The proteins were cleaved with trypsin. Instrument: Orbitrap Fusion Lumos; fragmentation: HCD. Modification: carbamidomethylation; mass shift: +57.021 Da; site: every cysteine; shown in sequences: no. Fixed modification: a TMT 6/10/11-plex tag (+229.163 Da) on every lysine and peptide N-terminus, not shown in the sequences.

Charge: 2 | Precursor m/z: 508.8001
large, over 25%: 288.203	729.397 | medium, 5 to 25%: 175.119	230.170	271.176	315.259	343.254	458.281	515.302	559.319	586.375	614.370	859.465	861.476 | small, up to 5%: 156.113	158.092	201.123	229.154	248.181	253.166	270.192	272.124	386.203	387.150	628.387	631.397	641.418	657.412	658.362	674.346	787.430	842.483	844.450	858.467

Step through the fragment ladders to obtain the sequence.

Charge 2+ and m/z 508.8001 put the neutral mass of the precursor at 1015.586 Da.

y series, read from the C-terminus, starting from water plus a proton (19.018):
y1 175.119: +156.101 = R
y2 288.203: +113.084 = L/I
y? 559.319: +271.116 = a gap (could be D + R, in either order)
y? 674.346: +115.027 = D
End of the y ladder to MH+: 342.25 = L/I with the terminal +229.16

Starting from a proton (1.007), the b series reads from the N-terminus:
b1 343.254: +342.247 = L/I with the terminal +229.16
b2 458.281: +115.027 = D
b3 515.302: +57.021 = G
b4 614.370: +99.068 = V
b5 729.397: +115.027 = D
b6 842.483: +113.086 = L/I
Delta mass, final b ion to full peptide (MH+ minus water): 156.10 = R

LDGVDLR, calculated mass 1015.586 Da, is the peptide that was matched. The ladders do not distinguish L from I.

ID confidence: probable
Interpreted peaks: {"175.119": "y1", "288.203": "y2", "559.319": "y5", "674.346": "y6", "343.254": "b1", "458.281": "b2", "515.302": "b3", "614.370": "b4", "729.397": "b5", "842.483": "b6", "158.092": "y1-NH3", "270.192": "y2-H2O", "271.176": "y2-NH3", "386.203": "y3-NH3", "315.259": "a1", "586.375": "a4", "272.124": "int DGV", "387.150": "int DGVD", "230.170": "whole tag"}